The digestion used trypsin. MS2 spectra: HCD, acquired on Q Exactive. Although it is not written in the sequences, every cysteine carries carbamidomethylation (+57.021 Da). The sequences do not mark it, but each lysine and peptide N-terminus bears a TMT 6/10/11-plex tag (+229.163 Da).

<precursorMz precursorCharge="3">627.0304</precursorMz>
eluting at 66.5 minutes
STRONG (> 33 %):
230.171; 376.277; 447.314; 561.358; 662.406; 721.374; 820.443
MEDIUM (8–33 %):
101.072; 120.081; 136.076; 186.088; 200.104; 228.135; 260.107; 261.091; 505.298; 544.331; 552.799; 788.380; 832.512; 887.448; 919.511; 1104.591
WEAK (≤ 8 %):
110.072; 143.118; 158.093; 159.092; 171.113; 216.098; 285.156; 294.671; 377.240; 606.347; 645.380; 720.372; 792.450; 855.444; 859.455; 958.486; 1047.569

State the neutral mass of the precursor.
M = (m/z − 1.00728) × 3 = 1878.069 Da.

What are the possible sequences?
FQTDVVQGLTNAK - high

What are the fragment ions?
ion	m/z
y_1	376.28
y_2	447.31
y_3	561.36
y_4	662.41
y_6	832.51
b_1	377.24
b_2	505.30
b_3	606.35
b_4	721.37
b_5	820.44
b_6	919.51
b_7	1047.57
b_8	1104.59
y_3-17	544.33
y_4-17	645.38
a_5	792.45
internal GL-28	143.12
internal QG-28	158.09
internal GL	171.11
internal QG	186.09
internal TN	216.10
internal VQ	228.14
internal VQG	285.16
imm. Q	101.07
imm. F	120.08
cleaved tag	230.17